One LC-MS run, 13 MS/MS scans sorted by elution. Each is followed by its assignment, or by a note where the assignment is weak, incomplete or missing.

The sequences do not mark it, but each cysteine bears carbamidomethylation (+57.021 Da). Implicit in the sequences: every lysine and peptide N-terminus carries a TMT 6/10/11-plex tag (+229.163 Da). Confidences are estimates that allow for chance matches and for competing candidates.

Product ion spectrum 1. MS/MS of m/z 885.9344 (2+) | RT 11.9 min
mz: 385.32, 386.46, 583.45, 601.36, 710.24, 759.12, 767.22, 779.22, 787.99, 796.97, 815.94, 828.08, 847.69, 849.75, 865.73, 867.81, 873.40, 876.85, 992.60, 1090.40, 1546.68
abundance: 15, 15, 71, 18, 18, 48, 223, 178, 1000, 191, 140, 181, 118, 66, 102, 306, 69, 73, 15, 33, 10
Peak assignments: y3 +PIR = 385.32 | y9 = 1090.40 | b1 +R = 386.46 | y9-98 = 992.60 | b3-98 = 583.45 | b5-98 = 847.69 | precursor-18^2 = 876.85
ID: RQS(+79.97)PS(+79.97)PSTRPIR
Conf.: 0.60
Other contenders: RQS(+79.97)PSPS(+79.97)TRPIR (prob. 0.20); none of these (prob. 0.20)
These differ only in where the modification sits.

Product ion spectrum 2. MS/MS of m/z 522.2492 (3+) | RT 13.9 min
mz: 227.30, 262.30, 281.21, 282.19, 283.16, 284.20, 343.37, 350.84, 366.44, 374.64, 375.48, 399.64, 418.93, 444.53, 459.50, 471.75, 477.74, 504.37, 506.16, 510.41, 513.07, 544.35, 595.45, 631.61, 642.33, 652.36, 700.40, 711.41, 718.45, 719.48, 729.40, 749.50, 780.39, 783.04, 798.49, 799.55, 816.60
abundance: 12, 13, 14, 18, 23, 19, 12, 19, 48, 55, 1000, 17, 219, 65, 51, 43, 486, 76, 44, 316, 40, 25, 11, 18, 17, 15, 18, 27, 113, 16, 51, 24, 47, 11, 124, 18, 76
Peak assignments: y4 = 749.50 | y4^2 = 375.48 | y5^2 +S = 418.93 | b5 = 729.40 | b6 +S = 816.60 | b4-98 = 544.35 | b5-18 = 711.41 | b6-98 = 718.45 | b6-18 = 798.49 | b6-98 isotope = 719.48 | b6-18 isotope = 799.55
ID: SS(+79.97)SASSPEM(+15.99)K
Conf.: 0.45
Other contenders: SSS(+79.97)ASSPEM(+15.99)K (prob. 0.35); S(+79.97)SSASSPEM(+15.99)K (prob. 0.20)
These differ only in where the modification sits.

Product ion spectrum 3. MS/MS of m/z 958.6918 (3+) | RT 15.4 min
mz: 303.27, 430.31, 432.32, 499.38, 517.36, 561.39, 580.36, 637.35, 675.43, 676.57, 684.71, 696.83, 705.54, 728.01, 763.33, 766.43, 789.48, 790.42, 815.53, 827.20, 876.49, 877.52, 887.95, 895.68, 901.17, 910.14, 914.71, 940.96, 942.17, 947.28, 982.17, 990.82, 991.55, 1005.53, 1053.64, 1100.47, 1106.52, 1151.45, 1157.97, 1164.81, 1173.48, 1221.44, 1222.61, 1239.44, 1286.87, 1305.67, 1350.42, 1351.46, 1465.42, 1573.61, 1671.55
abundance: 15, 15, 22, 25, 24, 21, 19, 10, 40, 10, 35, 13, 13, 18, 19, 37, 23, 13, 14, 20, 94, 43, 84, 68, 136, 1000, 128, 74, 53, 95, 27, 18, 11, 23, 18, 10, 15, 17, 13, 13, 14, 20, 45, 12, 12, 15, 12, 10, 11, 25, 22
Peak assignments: y3 +EQR = 432.32 | y4 +E = 561.39 | y5 +N = 675.43 | y6 +N = 789.48 | y7 +S = 876.49 | y8 +E = 1005.53 | b2 +EA = 430.31 | b8 = 1222.61 | b3-98 = 499.38 | y5 isotope = 676.57 | y6 isotope = 790.42
ID: EAS(+79.97)PS(+79.97)NSCQDSTDTESNNEEQR
Conf.: 0.40
Other contenders: EAS(+79.97)PSNS(+79.97)CQDSTDTESNNEEQR (prob. 0.20); EAS(+79.97)PSNSCQDS(+79.97)TDTESNNEEQR (prob. 0.15); EASPS(+79.97)NS(+79.97)CQDSTDTESNNEEQR (prob. 0.10); none of these (prob. 0.15)
These differ only in where the modification sits.

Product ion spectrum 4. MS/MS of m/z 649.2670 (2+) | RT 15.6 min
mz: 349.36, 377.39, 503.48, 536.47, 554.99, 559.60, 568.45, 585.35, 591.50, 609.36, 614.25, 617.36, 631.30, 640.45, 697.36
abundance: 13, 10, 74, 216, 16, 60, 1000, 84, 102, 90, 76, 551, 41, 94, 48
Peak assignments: y6 = 697.36 | b1 +F = 377.39 | b3-98 = 503.48 | a1 = 349.36
ID: FGS(+79.97)GM(+15.99)NM(+15.99)GR
Conf.: 0.90
Other contenders: none
Calculated monoisotopic mass: 1296.5195 Da | Mass error: -0.0 ppm | Stretches of unproven order: G2-S3, G4-R9

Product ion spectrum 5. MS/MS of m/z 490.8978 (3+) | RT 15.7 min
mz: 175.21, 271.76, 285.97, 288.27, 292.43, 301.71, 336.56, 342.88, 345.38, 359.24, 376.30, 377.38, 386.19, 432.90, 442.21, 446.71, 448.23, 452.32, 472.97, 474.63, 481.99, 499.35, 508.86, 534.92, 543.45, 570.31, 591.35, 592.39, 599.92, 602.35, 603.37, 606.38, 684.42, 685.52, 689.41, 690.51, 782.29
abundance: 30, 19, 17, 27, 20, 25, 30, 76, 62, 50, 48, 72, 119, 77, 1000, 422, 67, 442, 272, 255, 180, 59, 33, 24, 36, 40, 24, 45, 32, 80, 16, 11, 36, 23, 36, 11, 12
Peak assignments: y1 +R = 175.21 | y2 +L = 288.27 | y3 +A = 359.24 | y5 +QD = 602.35 | y5^2 = 301.71 | y6 +S = 689.41 | y6^2 = 345.38 | b5 = 782.29 | b7^2 +SQ = 499.35 | b9^2 +DA = 592.39 | b4-98 = 570.31 | b5-98 = 684.42 | b5-98^2 = 342.88 | b6-98^2 = 386.19 | b9-98^2 = 543.45 | b10-98^2 = 599.92 | y5 isotope = 603.37 | y6 isotope = 690.51
ID: AAS(+79.97)ENSQDALR
Conf.: 0.90
Other contenders: none
Calculated monoisotopic mass: 1469.6714 Da | Mass error: +0.1 ppm | Stretches of unproven order: A1-N5

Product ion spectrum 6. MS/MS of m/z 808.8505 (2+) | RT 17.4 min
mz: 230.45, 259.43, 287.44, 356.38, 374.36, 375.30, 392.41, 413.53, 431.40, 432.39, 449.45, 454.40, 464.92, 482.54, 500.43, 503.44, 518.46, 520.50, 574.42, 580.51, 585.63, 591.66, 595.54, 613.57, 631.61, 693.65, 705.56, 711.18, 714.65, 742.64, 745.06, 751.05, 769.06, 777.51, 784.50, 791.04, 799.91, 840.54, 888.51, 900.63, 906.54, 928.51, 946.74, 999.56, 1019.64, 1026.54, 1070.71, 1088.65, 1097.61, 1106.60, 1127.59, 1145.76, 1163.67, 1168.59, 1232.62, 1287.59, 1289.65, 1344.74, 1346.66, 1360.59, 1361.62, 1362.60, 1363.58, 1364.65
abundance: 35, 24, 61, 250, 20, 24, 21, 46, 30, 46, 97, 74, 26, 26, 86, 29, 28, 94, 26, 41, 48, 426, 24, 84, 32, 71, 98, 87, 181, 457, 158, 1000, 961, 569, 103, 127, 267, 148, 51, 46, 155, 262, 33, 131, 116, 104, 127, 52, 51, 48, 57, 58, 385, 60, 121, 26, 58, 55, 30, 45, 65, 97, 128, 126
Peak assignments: y3 +CGR = 392.41 | y4 +G = 449.45 | y5 +A = 520.50 | y6 +A = 591.66 | y8 +GE = 777.51 | y9 +E = 906.54 | y10 +L = 1019.64 | y11 +S = 1106.60 | y12 +G = 1163.67 | b1 +G = 287.44 | b2 +S(+79.97) = 454.40 | b6 = 840.54 | b8 +GE = 1026.54 | b9 +A = 1097.61 | b10 +A = 1168.59 | y3-18 = 374.36 | y3-17 = 375.30 | y4-18 = 431.40 | y4-17 = 432.39 | y5-17 = 503.44 | y6-17 = 574.42 | y9-18 = 888.51 | y11-18 = 1088.65 | y12-18 = 1145.76 | y13-98 = 1232.62 | b2-98 = 356.38 | b3-98 = 413.53 | b4-98 = 500.43 | b4-18 = 580.51 | b5-98 = 613.57 | b6-98 = 742.64 | b8-98 = 928.51 | b9-98 = 999.56 | b10-98 = 1070.71 | b11-98 = 1127.59 | b12-98 = 1287.59 | b13-98 = 1344.74 | a1 = 259.43 | precursor-18^2 = 799.91
ID: GS(+79.97)GSLEGEAAGCGR
Conf.: 0.55
Other contenders: GSGS(+79.97)LEGEAAGCGR (prob. 0.40)
These differ only in where the modification sits.

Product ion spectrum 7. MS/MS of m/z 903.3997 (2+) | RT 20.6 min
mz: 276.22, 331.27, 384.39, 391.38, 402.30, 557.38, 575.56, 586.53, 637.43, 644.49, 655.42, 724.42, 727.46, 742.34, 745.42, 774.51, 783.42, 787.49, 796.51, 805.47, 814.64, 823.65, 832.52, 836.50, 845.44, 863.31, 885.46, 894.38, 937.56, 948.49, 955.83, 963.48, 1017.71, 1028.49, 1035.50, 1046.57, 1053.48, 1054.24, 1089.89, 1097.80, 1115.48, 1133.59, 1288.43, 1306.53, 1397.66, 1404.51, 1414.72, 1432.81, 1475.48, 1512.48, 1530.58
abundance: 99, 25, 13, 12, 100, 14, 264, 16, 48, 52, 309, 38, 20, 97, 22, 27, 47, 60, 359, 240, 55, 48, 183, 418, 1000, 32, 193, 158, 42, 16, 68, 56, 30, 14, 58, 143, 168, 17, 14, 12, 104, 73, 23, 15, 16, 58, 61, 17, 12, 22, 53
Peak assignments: y2 +TR = 276.22 | y6 = 742.34 | y9 +PLT = 1053.48 | y12 +PSS(+79.97) = 1404.51 | b1 +T = 331.27 | b2 +A = 402.30 | b7 = 963.48 | b12 = 1530.58 | y6-98 = 644.49 | y6-18 = 724.42 | y7-98 = 745.42 | y9-18 = 1035.50 | y12-98 = 1306.53 | b5-98 = 655.42 | b6-18 = 832.52 | b8-18 = 1046.57 | b9-98 = 1133.59 | b11-18 = 1397.66 | b12-98 = 1432.81 | precursor-18^2 = 894.38
ID: TAPSS(+79.97)PLTS(+79.97)PSDTR
Conf.: 0.95
Other contenders: none
Calculated monoisotopic mass: 1804.7848 Da | Mass error: +0.0 ppm | Stretches of unproven order: P3-S5, P6-L7, S9-D12, T13-R14

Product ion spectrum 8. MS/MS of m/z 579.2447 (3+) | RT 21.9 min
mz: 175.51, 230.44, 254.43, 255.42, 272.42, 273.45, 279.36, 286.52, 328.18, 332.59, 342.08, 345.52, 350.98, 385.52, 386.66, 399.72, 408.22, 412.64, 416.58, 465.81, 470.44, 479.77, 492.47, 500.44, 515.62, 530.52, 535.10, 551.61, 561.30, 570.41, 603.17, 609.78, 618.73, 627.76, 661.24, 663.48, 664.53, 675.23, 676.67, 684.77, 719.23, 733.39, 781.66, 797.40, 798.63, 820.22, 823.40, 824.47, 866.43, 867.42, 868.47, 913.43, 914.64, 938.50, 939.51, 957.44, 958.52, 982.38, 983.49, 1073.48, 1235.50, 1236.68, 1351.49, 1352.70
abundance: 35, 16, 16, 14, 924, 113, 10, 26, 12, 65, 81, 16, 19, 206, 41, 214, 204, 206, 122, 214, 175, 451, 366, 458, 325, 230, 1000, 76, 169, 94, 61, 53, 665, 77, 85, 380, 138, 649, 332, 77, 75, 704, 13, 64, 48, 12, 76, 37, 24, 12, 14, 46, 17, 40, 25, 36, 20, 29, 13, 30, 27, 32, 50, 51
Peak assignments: y1 +R = 175.51 | y2 +P = 272.42 | y3 +I = 385.52 | y4 +D = 500.44 | y5 +Y = 663.48 | y5^2 = 332.59 | y6 +C = 823.40 | y6^2 = 412.64 | y7 +D = 938.50 | y10^2 +S(+79.97)SQ = 661.24 | b2 +DA = 416.58 | b6 = 913.43 | b7 +C = 1073.48 | b8 +Y = 1236.68 | b8^2 = 618.73 | b9 +D = 1351.49 | b9^2 = 676.67 | b6-98^2 = 408.22 | y3 isotope = 386.66 | y5 isotope = 664.53 | y6 isotope = 824.47 | y7 isotope = 939.51
ID: DAS(+79.97)SQDCYDIPR
Conf.: 0.55
Other contenders: DASS(+79.97)QDCYDIPR (prob. 0.40)
These differ only in where the modification sits.

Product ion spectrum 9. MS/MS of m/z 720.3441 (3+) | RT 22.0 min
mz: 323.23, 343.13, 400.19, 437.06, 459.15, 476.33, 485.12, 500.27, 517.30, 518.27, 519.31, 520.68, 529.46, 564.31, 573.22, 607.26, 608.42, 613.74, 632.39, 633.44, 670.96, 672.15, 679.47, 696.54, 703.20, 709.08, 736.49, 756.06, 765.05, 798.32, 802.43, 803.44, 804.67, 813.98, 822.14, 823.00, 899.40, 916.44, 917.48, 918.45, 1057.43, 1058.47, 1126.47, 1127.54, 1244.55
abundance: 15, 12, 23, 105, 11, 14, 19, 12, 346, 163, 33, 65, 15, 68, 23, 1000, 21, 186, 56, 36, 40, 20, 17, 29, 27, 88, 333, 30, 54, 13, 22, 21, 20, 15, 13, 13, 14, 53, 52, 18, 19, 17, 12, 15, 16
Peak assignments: y5 = 517.30 | y6 +D = 632.39 | y8 +LG = 802.43 | y9 +N = 916.44 | b10-18^2 or b10-17^2 = 613.74
ID: QSS(+79.97)VSSTASVNLGDPGSTR
Conf.: 0.30
Other contenders: QS(+79.97)SVSSTASVNLGDPGSTR (prob. 0.30); QSSVS(+79.97)STASVNLGDPGSTR (prob. 0.20); QSSVSS(+79.97)TASVNLGDPGSTR (prob. 0.05); none of these (prob. 0.15)
These differ only in where the modification sits.

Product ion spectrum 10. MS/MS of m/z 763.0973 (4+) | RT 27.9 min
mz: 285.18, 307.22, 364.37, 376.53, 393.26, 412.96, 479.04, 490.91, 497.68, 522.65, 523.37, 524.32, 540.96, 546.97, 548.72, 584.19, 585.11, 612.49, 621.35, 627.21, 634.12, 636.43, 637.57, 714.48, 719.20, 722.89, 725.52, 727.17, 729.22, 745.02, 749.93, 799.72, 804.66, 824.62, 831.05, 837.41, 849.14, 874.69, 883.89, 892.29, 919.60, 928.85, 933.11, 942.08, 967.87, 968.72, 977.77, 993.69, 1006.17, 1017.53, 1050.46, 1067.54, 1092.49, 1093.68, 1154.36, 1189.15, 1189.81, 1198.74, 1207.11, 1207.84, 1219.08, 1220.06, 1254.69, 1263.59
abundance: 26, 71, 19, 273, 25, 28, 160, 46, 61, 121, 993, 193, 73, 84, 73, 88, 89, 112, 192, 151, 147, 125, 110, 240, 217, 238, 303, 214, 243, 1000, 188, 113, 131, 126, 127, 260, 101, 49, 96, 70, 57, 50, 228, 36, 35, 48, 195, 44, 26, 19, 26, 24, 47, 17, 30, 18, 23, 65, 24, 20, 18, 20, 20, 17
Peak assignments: y1 +K = 376.53 | y2 +F = 523.37 | y3 +L = 636.43 | y5 +ST = 824.62 | y5^2 = 412.96 | y10^2 = 634.12 | b1 +Y = 393.26 | b8 = 1067.54 | b9 +S = 1154.36 | b10^2 +S = 621.35 | b15^2 = 849.14 | b16^2 +S = 892.29 | b17^2 +V = 942.08 | b18^2 +A = 977.77 | b19^2 +G = 1006.17 | b8-17 = 1050.46 | b17-18^2 = 933.11 | b23-18^2 = 1198.74 | y2 isotope = 524.32
ID: YSQGDDDGSSSS(+79.97)GGSSVAGSQSTLFK
Conf.: 0.25
Other contenders: YSQGDDDGSS(+79.97)SSGGSSVAGSQSTLFK (prob. 0.20); YSQGDDDGSSS(+79.97)SGGSSVAGSQSTLFK (prob. 0.20); YSQGDDDGSSSSGGS(+79.97)SVAGSQSTLFK (prob. 0.15); none of these (prob. 0.20)
These differ only in where the modification sits.

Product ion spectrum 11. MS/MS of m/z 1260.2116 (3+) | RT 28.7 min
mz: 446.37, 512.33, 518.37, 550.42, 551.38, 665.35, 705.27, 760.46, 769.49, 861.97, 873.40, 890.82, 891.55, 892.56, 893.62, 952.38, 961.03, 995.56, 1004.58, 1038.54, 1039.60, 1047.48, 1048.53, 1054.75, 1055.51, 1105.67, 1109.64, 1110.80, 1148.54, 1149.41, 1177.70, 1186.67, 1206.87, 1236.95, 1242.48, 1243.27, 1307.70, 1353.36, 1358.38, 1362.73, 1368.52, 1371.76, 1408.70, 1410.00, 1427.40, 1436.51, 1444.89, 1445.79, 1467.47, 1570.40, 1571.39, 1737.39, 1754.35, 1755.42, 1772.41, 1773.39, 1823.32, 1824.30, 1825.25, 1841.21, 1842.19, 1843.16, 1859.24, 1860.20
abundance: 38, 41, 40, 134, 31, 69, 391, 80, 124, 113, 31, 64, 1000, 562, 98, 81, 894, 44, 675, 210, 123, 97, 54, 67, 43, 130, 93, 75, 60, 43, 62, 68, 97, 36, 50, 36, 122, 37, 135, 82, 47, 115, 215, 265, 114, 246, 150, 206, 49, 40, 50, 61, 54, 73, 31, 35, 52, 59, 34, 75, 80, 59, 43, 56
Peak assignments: y3 +SSK = 550.42 | y4 +D = 665.35 | y6 +PE = 891.55 | y7 +F = 1038.54 | y8 +A = 1109.64 | y11 +PSD = 1408.70 | y11^2 = 705.27 | y18^2 = 1054.75 | b4 = 760.46 | b10 = 1368.52 | b25^2 = 1444.89 | b7-18 = 1047.48 | b8-18 = 1148.54 | y3 isotope = 551.38 | y6 isotope = 892.56 | y7 isotope = 1039.60 | b7-18 isotope = 1048.53 | y8 isotope = 1110.80 | b8-18 isotope = 1149.41
ID: TDS(+79.97)FSSMTSDSDTTSPTGQQPSDAFPEDSSK
Conf.: 0.40
Other contenders: TDSFS(+79.97)SMTSDSDTTSPTGQQPSDAFPEDSSK (prob. 0.25); TDSFSS(+79.97)MTSDSDTTSPTGQQPSDAFPEDSSK (prob. 0.15); none of these (prob. 0.20)
These differ only in where the modification sits.

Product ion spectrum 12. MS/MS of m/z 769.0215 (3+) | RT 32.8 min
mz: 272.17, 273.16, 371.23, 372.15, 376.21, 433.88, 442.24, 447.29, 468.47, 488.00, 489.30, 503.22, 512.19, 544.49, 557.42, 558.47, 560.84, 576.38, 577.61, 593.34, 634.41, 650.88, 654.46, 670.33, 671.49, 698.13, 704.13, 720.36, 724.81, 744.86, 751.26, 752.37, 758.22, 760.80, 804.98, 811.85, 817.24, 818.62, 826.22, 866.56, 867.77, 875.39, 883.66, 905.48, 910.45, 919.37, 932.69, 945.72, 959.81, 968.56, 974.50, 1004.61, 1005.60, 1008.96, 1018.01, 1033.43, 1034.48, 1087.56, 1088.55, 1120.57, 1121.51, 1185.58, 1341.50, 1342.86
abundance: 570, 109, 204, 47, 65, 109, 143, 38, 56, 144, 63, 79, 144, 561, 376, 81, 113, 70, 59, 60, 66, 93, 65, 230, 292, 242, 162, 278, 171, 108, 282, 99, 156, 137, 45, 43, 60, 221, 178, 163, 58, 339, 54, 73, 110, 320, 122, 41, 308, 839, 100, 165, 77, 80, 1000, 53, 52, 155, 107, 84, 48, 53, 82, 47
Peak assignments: y2 +PR = 272.17 | y3 +V = 371.23 | y4 +A = 442.24 | y5 +D = 557.42 | y6 +L = 670.33 | y8 +PV = 866.56 | y8^2 = 433.88 | y9 +S(+79.97) = 1033.43 | y10 +S = 1120.57 | y10^2 = 560.84 | y13^2 +QSI = 724.81 | b3 +AGM = 489.30 | b4 +S = 576.38 | b9 = 1185.58 | b9^2 = 593.34 | b13^2 = 818.62 | b15^2 +LD = 932.69 | y9-98^2 = 468.47 | b9-98 = 1087.56 | b9-98^2 = 544.49 | b11-98 = 1341.50 | b11-98^2 = 671.49 | b14-98^2 = 826.22 | b15-98^2 = 883.66 | b16-98^2 = 919.37 | b8-98 or y17^2 = 974.50 | y3 isotope = 372.15 | y5 isotope = 558.47 | b9-98 isotope = 1088.55 | y10 isotope = 1121.51
ID: AGMSS(+79.97)NQSISS(+79.97)PVLDAVPR
Conf.: 0.45
Other contenders: AGMSSNQS(+79.97)ISS(+79.97)PVLDAVPR (prob. 0.35); AGMS(+79.97)SNQSISS(+79.97)PVLDAVPR (prob. 0.10)
These differ only in where the modification sits.

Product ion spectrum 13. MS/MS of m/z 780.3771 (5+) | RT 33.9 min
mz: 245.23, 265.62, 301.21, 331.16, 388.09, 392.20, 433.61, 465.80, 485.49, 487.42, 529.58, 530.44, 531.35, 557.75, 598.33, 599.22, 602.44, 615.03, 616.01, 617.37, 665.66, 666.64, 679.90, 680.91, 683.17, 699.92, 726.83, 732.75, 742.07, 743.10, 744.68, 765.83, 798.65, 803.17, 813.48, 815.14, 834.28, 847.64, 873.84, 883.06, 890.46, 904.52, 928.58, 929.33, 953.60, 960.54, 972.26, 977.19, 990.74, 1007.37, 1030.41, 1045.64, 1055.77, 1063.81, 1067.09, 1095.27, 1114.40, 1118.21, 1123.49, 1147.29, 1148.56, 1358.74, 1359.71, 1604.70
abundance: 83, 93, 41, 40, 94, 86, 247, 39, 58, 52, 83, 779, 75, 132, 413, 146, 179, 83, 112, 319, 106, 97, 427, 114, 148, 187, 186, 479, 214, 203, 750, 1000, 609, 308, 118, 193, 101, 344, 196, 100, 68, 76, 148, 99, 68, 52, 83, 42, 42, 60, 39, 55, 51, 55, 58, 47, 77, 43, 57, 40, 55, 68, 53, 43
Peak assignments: y3 +PGK = 530.44 | y3^2 = 265.62 | y4 +S = 617.37 | y16^3 = 765.83 | y17^3 +V = 798.65 | y18^3 +F = 847.64 | b1 +A = 301.21 | b2 +S = 388.09 | b3 +P = 485.49 | b4 +I = 598.33 | b6 +TN = 813.48 | b7 +D = 928.58 | b11 = 1358.74 | b11^2 = 679.90 | b13 +FV = 1604.70 | b13^2 = 803.17 | y17-98^2 = 1148.56 | b17-98^2 = 972.26 | y6^2 or y2 = 433.61 | y3 isotope = 531.35 | b4 isotope = 599.22 | b11 isotope = 1359.71
ID: ASPITNDGEDEFVPS(+79.97)DGLDKDEYTFSPGK
Conf.: 0.65
Other contenders: ASPITNDGEDEFVPSDGLDKDEYTFS(+79.97)PGK (prob. 0.15); ASPITNDGEDEFVPSDGLDKDEYT(+79.97)FSPGK (prob. 0.15)
These differ only in where the modification sits.

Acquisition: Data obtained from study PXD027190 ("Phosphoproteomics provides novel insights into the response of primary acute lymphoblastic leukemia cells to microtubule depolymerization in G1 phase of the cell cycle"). Derived from Homo sapiens. The study asks which protein expression and phosphorylation changes follow microtubule depolymerization by vincristine in G1-phase primary acute lymphoblastic leukemia cells. Elutriated G1 cells were treated with vehicle or vincristine for 12 h, with or without palbociclib pretreatment to block death induction, in biological triplicate and measured by TMT-multiplexed phosphoproteomics and total proteomics. Recorded for this sample: strain: ALL-5 primary acute lymphoblastic leukemia cells; material: cells (G1 phase, elutriated); health: acute lymphoblastic leukemia; medium: Iscove's Modified Dulbecco's Medium with supplements; extract: phosphopeptide enriched (TiO2 and Fe-NTA). Proteins were cut into peptides with trypsin. The measurements were made on Orbitrap Fusion Lumos. Fragments were measured at unit resolution, so match them within 0.5 m/z.